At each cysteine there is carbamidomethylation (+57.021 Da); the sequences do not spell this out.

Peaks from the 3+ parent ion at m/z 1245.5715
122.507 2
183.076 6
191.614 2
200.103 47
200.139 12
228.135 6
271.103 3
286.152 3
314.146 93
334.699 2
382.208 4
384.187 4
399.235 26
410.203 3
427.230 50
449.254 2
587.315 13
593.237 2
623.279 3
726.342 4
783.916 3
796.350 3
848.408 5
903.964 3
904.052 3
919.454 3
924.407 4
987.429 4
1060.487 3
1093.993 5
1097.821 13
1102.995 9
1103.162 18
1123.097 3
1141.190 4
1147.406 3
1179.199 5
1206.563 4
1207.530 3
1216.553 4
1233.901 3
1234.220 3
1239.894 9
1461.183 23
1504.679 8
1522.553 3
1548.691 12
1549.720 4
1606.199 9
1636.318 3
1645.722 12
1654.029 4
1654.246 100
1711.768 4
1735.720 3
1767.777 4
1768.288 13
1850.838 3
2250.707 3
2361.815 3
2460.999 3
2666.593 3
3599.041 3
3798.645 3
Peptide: AQNLPDSSPTQNYISMHSSQNVQTQESSSPQSQK isolated at M+1 - 90%
Backbone bonds with an ion: 10 of 33
Protein: Glutamine and serine-rich protein 1 (QSER1, Q2KHR3)
Precursor neutral mass: 3733.693 Da (M+1 peak)
Order taken from the database: A1-Q2, P5-S7, P9-I14, S15-Q20, N21-Q23, T24-E26, P30-K34
Peak assignments: 587.315 = y5, 848.408 = y8, 1206.563 = y11, 1102.995 = y20++, 1461.183 = y26++, 1504.679 = y27++, 1654.246 = y30++, 200.103 = b2, 314.146 = b3, 427.230 = b4, 726.342 = b7, 1093.993 = b20++, 1645.722 = y30-NH3++, 183.076 = b2-NH3, 410.203 = b4-NH3, 796.350 = b8-NH3, 286.152 = a3, 399.235 = a4, 200.139 = internal NL-CO, 228.135 = internal NL

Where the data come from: The material is from Homo sapiens. The sample: material: cells; strain: 143B.TK- and its rho0 derivative (mixed); method: SILAC labelling, Q Exactive; silac mix: rho0 cells versus parental 143B.TK- cells. The proteins had been digested by trypsin. Method used for fragmentation: HCD.